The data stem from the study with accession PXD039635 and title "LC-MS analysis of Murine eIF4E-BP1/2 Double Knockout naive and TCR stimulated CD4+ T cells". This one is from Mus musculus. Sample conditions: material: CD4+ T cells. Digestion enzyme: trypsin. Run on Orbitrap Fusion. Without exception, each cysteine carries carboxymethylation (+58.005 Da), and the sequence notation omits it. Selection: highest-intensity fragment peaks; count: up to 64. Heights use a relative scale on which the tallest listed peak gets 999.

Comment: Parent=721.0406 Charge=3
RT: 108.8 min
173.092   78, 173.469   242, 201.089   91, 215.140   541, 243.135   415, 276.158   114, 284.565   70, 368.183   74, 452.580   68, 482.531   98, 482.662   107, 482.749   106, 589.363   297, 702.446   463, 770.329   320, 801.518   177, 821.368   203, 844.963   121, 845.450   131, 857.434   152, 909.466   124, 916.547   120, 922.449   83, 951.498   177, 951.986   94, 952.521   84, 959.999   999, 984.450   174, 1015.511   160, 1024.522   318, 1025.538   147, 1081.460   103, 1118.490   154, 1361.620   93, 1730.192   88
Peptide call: IETELRDICNDVLSLLEK
Estimated confidence: 0.99
Also possible: -
Chemical formula: C92H157N23O34S
Calculated mass: 2160.0984 Da
Error: +0.7 ppm
Share of listed intensity explained: 63%
Bond coverage: 10 of 17
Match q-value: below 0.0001
Protein match: 14-3-3 protein zeta/delta (Ywhaz, P63101)
Taxon: Mus musculus
Measured neutral mass: 2160.100 Da
Fragment annotation:
173.092   78 unassigned, 173.469   242 unassigned, 201.089   91 unassigned, 215.140   541 a2, 243.135   415 b2, 276.158   114 y2, 284.565   70 unassigned, 368.183   74 unassigned, 452.580   68 unassigned, 482.531   98 unassigned, 482.662   107 unassigned, 482.749   106 unassigned, 589.363   297 y5, 702.446   463 y6, 770.329   320 unassigned, 801.518   177 y7, 821.368   203 unassigned, 844.963   121 y14++, 845.450   131 unassigned, 857.434   152 b7, 909.466   124 y15++, 916.547   120 y8, 922.449   83 unassigned, 951.498   177 y16-NH3++, 951.986   94 unassigned, 952.521   84 b8-H2O, 959.999   999 y16++, 984.450   174 unassigned, 1015.511   160 y17-H2O++, 1024.522   318 y17++, 1025.538   147 unassigned, 1081.460   103 unassigned, 1118.490   154 unassigned, 1361.620   93 unassigned, 1730.192   88 unassigned